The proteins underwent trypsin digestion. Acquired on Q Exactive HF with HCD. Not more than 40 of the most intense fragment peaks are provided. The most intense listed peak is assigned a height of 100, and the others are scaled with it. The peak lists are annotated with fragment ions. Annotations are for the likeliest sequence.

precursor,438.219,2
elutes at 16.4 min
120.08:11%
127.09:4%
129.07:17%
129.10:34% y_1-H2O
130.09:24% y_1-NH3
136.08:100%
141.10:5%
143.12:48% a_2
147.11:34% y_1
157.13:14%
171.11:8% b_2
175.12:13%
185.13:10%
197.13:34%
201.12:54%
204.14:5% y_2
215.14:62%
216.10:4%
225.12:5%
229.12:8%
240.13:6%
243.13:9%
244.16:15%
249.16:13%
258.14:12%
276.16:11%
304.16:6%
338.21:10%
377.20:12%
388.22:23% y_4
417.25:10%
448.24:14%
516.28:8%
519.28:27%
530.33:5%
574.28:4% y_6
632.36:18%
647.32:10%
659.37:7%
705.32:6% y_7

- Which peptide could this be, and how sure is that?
  GLMADPSGK (high, 99%)

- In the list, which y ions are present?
  y1, y2, y4, y6 and y7.

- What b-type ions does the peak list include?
  b2.

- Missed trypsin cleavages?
  No site was missed.

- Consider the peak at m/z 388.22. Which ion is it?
  Ion: y_4. m/z: 388.22. Corresponds to the last 4 residues (PSGK), charge 1+.